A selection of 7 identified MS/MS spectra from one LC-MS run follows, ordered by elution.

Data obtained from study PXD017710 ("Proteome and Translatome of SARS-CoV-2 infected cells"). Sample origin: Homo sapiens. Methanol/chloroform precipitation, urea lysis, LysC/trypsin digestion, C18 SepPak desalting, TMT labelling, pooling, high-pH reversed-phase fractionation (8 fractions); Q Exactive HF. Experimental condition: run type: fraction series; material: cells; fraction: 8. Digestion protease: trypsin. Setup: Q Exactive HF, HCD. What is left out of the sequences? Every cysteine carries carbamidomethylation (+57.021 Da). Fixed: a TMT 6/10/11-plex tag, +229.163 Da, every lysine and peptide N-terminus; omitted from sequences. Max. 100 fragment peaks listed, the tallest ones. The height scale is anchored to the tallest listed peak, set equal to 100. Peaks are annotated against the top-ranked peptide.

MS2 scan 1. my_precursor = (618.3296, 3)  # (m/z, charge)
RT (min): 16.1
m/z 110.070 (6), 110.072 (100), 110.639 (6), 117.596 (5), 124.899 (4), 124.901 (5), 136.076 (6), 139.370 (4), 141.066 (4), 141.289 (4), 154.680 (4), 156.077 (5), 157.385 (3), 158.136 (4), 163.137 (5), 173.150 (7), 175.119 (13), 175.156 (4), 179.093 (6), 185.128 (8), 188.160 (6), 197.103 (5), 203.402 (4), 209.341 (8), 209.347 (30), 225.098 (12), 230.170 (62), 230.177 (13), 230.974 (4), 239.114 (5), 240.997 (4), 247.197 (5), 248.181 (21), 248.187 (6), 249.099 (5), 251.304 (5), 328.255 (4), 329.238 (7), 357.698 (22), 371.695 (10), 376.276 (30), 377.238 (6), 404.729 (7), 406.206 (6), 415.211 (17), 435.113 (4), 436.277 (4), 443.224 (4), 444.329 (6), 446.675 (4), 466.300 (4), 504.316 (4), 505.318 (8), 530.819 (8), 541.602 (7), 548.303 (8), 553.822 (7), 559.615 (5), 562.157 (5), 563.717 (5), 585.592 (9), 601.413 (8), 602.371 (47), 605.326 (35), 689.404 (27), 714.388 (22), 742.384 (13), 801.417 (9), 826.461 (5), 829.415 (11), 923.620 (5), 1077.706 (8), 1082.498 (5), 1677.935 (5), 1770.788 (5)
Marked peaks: y1 at 376.276 | y2 at 505.318 | y3 at 602.371 | y4 at 689.404 | y5 at 826.461 | b1 at 377.238 | b3 at 548.303 | b4 at 605.326 | b5 at 742.384 | b5^2 at 371.695 | b6 at 829.415 | b6^2 at 415.211 | y5-18^2 at 404.729 | b6-18^2 at 406.206 | a5 at 714.388 | a6 at 801.417 | int. HS-28 at 197.103 | int. HS at 225.098 | int. TH at 239.114 | imm(H) at 110.072 | tag ion at 230.170
Peptide call: FNGGHSPTHSPEK
Match probability: 99%
Modifications: only the fixed ones | Chemical formula: C76[13C]8H127N21[15N]2O24 | Share of listed intensity explained: 56% | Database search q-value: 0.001 | From protein: CD2-associated protein (CD2AP, Q9Y5K6) | Residues the ladder does not order: N2-G3, P7-T8

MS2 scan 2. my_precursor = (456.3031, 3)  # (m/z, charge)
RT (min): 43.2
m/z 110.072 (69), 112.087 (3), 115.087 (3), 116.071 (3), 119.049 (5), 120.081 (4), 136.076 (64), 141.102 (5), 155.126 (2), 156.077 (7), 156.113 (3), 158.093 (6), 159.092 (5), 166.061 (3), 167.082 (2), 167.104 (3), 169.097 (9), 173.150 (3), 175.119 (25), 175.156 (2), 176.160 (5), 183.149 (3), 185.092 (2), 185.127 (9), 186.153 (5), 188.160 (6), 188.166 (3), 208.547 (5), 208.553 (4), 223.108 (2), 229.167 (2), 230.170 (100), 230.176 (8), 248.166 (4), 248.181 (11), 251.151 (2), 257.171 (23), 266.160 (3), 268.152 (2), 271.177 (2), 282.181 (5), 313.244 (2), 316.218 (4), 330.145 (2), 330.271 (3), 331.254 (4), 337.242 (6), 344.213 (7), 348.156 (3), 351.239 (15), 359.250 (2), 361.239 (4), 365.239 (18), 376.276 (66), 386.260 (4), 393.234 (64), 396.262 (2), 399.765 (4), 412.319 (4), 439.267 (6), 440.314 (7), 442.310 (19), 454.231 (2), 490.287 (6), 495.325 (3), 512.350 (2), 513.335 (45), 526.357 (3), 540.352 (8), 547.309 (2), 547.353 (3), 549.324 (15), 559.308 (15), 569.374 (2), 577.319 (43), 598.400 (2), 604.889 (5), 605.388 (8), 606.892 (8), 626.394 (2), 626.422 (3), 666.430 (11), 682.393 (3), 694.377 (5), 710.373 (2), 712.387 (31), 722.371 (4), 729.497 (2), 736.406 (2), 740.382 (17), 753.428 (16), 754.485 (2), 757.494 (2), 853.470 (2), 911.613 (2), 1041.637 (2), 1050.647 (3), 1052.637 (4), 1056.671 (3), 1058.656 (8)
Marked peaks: y1 at 175.119 | y5 at 569.374 | y6 at 666.430 | y7^2 at 512.350 | b1 at 344.213 | b2^2 at 351.239 | b3^2 at 399.765 | b4 at 911.613 | b6^2 at 540.352 | y1-17 at 158.093 | y2-17 at 271.177 | y4-17 at 439.267 | a1 at 316.218 | imm(R-17) at 112.087 | tag ion at 230.170
Peptide call: NKPIPALR
Match probability: 90%
Modifications: only the fixed ones | Chemical formula: C57[13C]8H113N15[15N]2O14 | Share of listed intensity explained: 20% | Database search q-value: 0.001 | From protein: La-related protein 7 (LARP7, Q4G0J3) | Residues the ladder does not order: P5-A6

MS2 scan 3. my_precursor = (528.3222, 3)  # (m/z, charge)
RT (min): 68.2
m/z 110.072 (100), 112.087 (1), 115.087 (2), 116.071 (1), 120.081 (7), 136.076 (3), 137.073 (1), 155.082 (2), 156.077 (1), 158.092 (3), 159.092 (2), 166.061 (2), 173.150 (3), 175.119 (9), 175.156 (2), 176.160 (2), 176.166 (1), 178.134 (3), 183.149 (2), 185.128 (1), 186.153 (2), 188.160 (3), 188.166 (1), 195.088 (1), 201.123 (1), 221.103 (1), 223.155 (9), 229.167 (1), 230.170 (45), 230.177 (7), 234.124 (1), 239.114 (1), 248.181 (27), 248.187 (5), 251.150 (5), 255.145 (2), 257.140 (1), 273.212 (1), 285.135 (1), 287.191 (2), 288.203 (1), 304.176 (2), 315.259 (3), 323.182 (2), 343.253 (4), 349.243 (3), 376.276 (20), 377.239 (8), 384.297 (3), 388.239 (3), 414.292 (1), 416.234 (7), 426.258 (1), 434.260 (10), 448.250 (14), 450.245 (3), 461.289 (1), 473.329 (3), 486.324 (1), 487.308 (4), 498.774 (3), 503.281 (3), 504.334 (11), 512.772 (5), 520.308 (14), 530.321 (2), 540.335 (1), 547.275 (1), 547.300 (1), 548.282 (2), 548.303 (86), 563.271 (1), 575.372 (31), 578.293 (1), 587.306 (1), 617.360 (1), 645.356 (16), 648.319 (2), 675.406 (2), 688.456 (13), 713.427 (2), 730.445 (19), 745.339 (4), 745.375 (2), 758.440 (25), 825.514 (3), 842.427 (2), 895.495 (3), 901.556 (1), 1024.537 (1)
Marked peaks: y1 at 376.276 | y2 at 504.334 | y3 at 575.372 | y4 at 688.456 | y5 at 825.514 | b1 at 377.239 | b2 at 434.260 | b3 at 548.303 | b4 at 645.356 | b5 at 758.440 | b6 at 895.495 | b6^2 at 448.250 | y2-18 at 486.324 | y2-17 at 487.308 | y6-17^2 at 461.289 | a1 at 349.243 | a3 at 520.308 | a4 at 617.360 | a5 at 730.445 | int. IA at 185.128 | int. LH-28 at 223.155 | int. LH at 251.150 | int. HIAQ at 450.245 | imm(H) at 110.072 | imm(F) at 120.081 | tag ion at 230.170
Peptide call: FGNPLHIAQK
Match probability: 99%
Modifications: only the fixed ones | Chemical formula: C68[13C]8H121N17[15N]2O17 | Share of listed intensity explained: 73% | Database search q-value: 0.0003 | From protein: Nuclear factor related to kappa-B-binding protein (NFRKB, Q6P4R8) | Residues the ladder does not order: none

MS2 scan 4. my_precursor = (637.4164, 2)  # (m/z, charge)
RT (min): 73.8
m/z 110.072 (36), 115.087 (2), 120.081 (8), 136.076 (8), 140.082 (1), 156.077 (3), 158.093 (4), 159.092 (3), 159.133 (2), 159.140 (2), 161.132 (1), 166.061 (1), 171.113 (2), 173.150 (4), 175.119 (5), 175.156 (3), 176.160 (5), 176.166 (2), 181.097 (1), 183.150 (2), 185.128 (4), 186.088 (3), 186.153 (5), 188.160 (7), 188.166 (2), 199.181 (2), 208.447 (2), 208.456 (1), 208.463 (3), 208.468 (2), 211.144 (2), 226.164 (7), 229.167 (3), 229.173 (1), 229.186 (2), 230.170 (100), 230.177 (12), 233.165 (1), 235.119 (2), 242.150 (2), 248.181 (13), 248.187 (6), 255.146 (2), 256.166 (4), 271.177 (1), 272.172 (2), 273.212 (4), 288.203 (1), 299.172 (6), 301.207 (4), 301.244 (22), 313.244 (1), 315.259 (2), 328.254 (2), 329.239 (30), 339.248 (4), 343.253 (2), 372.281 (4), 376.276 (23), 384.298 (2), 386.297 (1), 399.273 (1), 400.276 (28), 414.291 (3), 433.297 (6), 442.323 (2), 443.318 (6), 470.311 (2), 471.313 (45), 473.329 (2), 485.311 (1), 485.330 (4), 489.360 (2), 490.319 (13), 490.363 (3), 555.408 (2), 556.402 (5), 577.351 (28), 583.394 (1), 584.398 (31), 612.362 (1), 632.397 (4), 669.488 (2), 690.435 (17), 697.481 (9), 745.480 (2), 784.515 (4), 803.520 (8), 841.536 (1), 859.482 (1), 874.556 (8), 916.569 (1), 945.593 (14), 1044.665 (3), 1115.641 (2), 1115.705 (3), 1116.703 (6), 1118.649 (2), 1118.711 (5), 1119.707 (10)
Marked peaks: y1 at 376.276 | y2 at 433.297 | y3 at 490.319 | y4 at 577.351 | y5 at 690.435 | y6 at 803.520 | y7 at 874.556 | y8 at 945.593 | b1 at 329.239 | b2 at 400.276 | b3 at 471.313 | b4 at 584.398 | b5 at 697.481 | b6 at 784.515 | b7 at 841.536 | a1 at 301.244 | a2 at 372.281 | a3 at 443.318 | a4 at 556.402 | a5 at 669.488 | int. AL at 185.128 | int. AAL at 256.166 | tag ion at 230.170
Peptide call: VAALISGGK
Match probability: 99%
Modifications: only the fixed ones | Chemical formula: C52[13C]8H106N12[15N]2O15 | Share of listed intensity explained: 60% | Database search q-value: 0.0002 | From protein: Diphthine--ammonia ligase (DPH6, Q7L8W6) | Residues the ladder does not order: none
Likely co-fragmented peptide: AIAFLQQPR/2 at m/z 636.89, with y1 at 175.119 | y2 at 272.172 | b2 at 414.291 | b3 at 485.330 | b4 at 632.397 | b5 at 745.480 | y7 at 859.482

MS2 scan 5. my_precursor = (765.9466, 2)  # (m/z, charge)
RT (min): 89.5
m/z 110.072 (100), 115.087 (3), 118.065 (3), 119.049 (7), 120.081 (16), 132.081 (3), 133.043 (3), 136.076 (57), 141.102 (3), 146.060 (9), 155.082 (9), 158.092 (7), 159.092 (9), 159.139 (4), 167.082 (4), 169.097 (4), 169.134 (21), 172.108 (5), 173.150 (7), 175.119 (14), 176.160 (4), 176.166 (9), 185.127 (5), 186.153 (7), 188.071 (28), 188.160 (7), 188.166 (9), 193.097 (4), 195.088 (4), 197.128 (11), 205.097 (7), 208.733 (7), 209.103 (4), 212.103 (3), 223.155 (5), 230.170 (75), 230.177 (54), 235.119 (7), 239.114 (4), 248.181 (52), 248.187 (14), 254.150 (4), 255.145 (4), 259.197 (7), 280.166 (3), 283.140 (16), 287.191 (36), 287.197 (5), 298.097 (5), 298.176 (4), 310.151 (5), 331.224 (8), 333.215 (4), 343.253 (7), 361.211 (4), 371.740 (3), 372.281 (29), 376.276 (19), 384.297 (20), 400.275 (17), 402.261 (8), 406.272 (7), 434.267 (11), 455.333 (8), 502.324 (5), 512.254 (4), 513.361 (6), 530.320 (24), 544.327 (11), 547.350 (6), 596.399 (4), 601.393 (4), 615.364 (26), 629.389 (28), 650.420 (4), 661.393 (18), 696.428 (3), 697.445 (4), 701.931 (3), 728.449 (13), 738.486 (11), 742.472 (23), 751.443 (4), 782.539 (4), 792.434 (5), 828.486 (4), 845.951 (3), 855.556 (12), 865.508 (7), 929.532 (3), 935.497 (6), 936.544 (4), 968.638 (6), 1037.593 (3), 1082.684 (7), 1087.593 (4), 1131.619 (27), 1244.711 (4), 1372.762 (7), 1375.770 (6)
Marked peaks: y1 at 175.119 | y9 at 935.497 | y11 at 1131.619 | y12 at 1244.711 | b1 at 287.191 | b2 at 400.275 | b4 at 596.399 | b5 at 697.445 | b6 at 828.486 | b7 at 929.532 | y1-17 at 158.092 | a1 at 259.197 | a2 at 372.281 | tag ion at 230.170
Peptide call: GIPVTMTIGVGTR
Match probability: 90%
Modifications: only the fixed ones | Chemical formula: C64[13C]4H120N17[15N]O19S | Share of listed intensity explained: 21% | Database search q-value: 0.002 | From protein: E3 ubiquitin-protein ligase RNF149 (RNF149, Q8NC42) | Residues the ladder does not order: P3-V4, I8-T12

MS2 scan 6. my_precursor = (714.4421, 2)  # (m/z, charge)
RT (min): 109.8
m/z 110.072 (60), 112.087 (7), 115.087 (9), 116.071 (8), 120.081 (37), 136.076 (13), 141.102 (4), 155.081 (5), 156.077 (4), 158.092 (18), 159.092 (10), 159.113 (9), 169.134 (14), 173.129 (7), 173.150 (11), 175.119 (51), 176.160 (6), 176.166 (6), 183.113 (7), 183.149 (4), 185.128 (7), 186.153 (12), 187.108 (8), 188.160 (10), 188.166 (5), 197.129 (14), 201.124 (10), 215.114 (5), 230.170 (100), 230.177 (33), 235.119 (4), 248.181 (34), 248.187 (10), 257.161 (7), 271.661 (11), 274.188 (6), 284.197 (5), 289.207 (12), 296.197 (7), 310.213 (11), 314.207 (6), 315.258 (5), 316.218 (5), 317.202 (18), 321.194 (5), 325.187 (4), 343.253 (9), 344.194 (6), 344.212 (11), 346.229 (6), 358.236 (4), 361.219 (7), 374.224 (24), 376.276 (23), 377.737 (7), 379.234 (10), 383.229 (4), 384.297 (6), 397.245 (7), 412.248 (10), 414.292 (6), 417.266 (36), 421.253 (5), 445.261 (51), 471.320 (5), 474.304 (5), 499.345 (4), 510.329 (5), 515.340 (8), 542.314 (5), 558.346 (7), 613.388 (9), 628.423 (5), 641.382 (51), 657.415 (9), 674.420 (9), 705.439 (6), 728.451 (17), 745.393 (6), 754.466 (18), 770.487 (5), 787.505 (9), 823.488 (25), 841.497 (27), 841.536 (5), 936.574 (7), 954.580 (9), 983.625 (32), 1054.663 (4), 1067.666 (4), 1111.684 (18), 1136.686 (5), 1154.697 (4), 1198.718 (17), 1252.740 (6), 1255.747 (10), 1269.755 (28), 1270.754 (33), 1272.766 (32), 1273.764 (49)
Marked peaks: y1 at 175.119 | y2 at 274.188 | y3 at 361.219 | y4 at 474.304 | y6 at 674.420 | y7 at 787.505 | y9 at 983.625 | y10 at 1054.663 | y11 at 1111.684 | b1 at 317.202 | b2 at 374.224 | b3 at 445.261 | b4 at 542.314 | b5 at 641.382 | b6 at 754.466 | b7 at 841.497 | b8 at 954.580 | b9 at 1067.666 | b10 at 1154.697 | y1-17 at 158.092 | y2-17 at 257.161 | y3-17 at 344.194 | b7-18 at 823.488 | b8-18 at 936.574 | b10-18 at 1136.686 | a1 at 289.207 | a2 at 346.229 | a3 at 417.266 | a5 at 613.388 | parent-18^2 at 705.439 | int. LSL-18 at 296.197 | int. PVL at 310.213 | int. LSL at 314.207 | int. GAPV at 325.187 | int. PVLS at 397.245 | int. PVLSL at 510.329 | imm(R-17) at 112.087 | tag ion at 230.170
Peptide call: SGAPVLSLLSVR
Match probability: 99%
Modifications: only the fixed ones | Chemical formula: C61[13C]4H115N16[15N]O18 | Share of listed intensity explained: 46% | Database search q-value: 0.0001 | From protein: Proteasomal ATPase-associated factor 1 (PAAF1, Q9BRP4) | Residues the ladder does not order: none
Likely co-fragmented peptide: NTLVAIVVGVGR/2 at m/z 713.95, with b3 at 558.346 | b4 at 657.415 | b5 at 728.451 | y8 at 770.487 | b6 at 841.536

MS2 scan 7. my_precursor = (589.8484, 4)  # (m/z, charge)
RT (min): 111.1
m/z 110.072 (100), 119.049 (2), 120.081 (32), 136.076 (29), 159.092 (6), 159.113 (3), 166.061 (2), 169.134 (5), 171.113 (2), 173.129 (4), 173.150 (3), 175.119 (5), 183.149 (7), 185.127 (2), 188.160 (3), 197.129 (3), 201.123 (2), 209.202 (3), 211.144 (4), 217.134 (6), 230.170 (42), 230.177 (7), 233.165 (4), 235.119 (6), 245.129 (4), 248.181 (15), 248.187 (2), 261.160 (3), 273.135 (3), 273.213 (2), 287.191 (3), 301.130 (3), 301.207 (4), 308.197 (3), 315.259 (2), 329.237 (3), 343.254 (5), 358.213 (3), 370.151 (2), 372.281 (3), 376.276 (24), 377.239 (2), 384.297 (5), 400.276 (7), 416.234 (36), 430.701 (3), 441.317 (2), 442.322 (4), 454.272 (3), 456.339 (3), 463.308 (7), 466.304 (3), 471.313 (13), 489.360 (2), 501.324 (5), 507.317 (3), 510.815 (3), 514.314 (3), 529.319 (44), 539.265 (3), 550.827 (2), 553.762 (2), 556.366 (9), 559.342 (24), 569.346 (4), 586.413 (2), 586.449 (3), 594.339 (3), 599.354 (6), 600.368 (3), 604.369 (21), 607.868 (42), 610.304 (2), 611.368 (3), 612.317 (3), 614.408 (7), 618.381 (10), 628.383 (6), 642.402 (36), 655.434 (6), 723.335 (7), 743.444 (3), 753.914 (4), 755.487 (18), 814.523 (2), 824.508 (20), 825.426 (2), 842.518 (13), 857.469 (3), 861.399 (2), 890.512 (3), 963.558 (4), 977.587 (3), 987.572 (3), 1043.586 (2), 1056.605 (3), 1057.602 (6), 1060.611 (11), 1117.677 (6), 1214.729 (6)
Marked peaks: y1 at 376.276 | y2 at 507.317 | y3 at 604.369 | y5^2 at 454.272 | y6^2 at 510.815 | y7 at 1117.677 | y7^2 at 559.342 | y8 at 1214.729 | y8^2 at 607.868 | b1 at 301.207 | b2 at 416.234 | b3 at 529.319 | b4 at 642.402 | b5 at 755.487 | b6 at 842.518 | y4-17 at 743.444 | y5-17 at 890.512 | y7-17^2 at 550.827 | y8-17^2 at 599.354 | b6-18 at 824.508 | b7-18 at 987.572 | a1 at 273.213 | a3 at 501.324 | a4 at 614.408 | a6 at 814.523 | int. LS-28 at 173.129 | int. PI-28 at 183.149 | int. LS at 201.123 | int. PI at 211.144 | int. IF-28 at 233.165 | int. HP at 235.119 | int. IF at 261.160 | int. YH-28 at 273.135 | int. YH at 301.130 | int. PPI at 308.197 | int. PIF at 358.213 | int. PIFR at 514.314 | int. PPIFR at 611.368 | imm(H) at 110.072 | imm(F) at 120.081 | imm(Y) at 136.076 | tag ion at 230.170
Peptide call: ADLILSYHPPIFRPMK
Match probability: 99%
Modifications: only the fixed ones | Chemical formula: C106[13C]8H180N24[15N]2O25S | Share of listed intensity explained: 70% | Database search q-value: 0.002 | From protein: NIF3-like protein 1 (NIF3L1, Q9GZT8) | Residues the ladder does not order: Y7-H8, F12-R13